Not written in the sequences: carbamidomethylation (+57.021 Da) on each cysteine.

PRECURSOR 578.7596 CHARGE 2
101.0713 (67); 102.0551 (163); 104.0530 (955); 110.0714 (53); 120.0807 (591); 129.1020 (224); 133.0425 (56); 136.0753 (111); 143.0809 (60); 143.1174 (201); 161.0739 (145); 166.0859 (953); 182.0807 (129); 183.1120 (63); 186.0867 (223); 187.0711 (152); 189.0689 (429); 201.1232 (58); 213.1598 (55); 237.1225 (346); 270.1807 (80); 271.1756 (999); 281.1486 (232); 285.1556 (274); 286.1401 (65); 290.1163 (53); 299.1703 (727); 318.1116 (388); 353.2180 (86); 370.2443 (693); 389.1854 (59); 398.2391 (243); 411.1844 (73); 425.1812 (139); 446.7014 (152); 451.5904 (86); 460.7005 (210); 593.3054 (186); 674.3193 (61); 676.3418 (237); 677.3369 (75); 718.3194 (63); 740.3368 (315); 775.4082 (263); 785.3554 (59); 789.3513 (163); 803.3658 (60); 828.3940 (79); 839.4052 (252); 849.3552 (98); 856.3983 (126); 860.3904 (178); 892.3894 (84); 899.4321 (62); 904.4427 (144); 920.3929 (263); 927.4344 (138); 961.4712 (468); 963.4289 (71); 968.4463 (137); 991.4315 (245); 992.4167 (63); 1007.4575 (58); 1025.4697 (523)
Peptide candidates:
1. MGEVM(+15.99)REAAF (0.99)
PTMs: oxidation on M5; Molecular formula: C48H77N13O16S2; Mass error: -0.5 ppm; Matched intensity: 58%; Protein: V-type proton ATPase subunit D (ATP6V1D, Q9Y5K8); Protein positions: 58-67; Observed mass: 1155.505 Da
Fragment assignments: 102.0551: immonium E, 104.0530: immonium M, 120.0807: immonium F, 143.0809: AA internal, 161.0739: a2, 166.0859: y1, 187.0711: GE internal, 189.0689: b2, 237.1225: y2, 286.1401: GEV internal, 290.1163: a3, 318.1116: b3, 425.1812: b7²⁺, 460.7005: b8²⁺, 593.3054: y5, 676.3418: y6-CH4SO, 740.3368: y6, 775.4082: y7-CH4SO, 785.3554: b7-CH4SO, 839.4052: y7, 849.3552: b7, 856.3983: b8-CH4SO, 920.3929: b8, 927.4344: b9-CH4SO, 961.4712: y9-CH4SO, 963.4289: a9, 968.4463: y8, 991.4315: b9, 1007.4575: y9-H2O, 1025.4697: y9

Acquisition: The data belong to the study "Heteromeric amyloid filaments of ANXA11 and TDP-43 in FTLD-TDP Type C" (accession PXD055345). The sample is from Homo sapiens. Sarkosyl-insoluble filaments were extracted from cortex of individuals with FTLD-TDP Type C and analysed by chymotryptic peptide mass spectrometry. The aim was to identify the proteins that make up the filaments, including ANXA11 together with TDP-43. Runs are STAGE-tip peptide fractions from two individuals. Sample details: material: prefrontal cortex, sarkosyl-insoluble filament extract; clinical group: FTLD-TDP type C; extract: sarkosyl-insoluble, chymotrypsin digest; fraction: 1. Digest: chymotrypsin. Spectra were acquired by HCD fragmentation; the instrument was Q Exactive Plus.